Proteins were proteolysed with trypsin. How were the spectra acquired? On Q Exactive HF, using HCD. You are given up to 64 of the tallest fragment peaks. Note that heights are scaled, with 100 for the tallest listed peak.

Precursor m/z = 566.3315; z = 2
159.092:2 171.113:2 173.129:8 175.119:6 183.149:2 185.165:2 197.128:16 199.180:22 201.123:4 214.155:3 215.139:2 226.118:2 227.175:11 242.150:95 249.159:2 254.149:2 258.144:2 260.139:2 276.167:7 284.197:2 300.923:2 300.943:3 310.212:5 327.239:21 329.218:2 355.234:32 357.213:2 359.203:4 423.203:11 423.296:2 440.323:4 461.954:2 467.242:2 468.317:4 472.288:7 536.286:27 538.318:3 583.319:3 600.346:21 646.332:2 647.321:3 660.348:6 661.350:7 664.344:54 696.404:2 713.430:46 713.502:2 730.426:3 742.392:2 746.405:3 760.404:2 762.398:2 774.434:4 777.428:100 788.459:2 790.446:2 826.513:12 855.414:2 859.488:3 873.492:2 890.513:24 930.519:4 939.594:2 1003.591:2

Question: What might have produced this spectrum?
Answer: GALILQLM[Oxidation]TR
ID confidence: 99%
Competing matches: none found

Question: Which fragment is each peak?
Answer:
175.119	y1
199.180	int. LI-28
214.155	a3
227.175	int. LI
242.150	b3
276.167	y2
327.239	a4
355.234	b4
359.203	y3-64
423.203	y3
440.323	a5
468.317	b5
472.288	y4-64
536.286	y4
600.346	y5-64
646.332	y5-18
647.321	y5-17
664.344	y5
713.430	y6-64
760.404	y6-17
777.428	y6
826.513	y7-64
873.492	y7-17
890.513	y7
939.594	y8-64
1003.591	y8

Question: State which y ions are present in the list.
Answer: y1, y2, y3, y4, y5, y6, y7 and y8.

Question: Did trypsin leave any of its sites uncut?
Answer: No site was missed.

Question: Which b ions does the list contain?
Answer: b3, b4 and b5.

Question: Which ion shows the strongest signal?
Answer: The signal at m/z 777.428 is annotated y6: the last 6 residues (LQLMTR), charge 1+.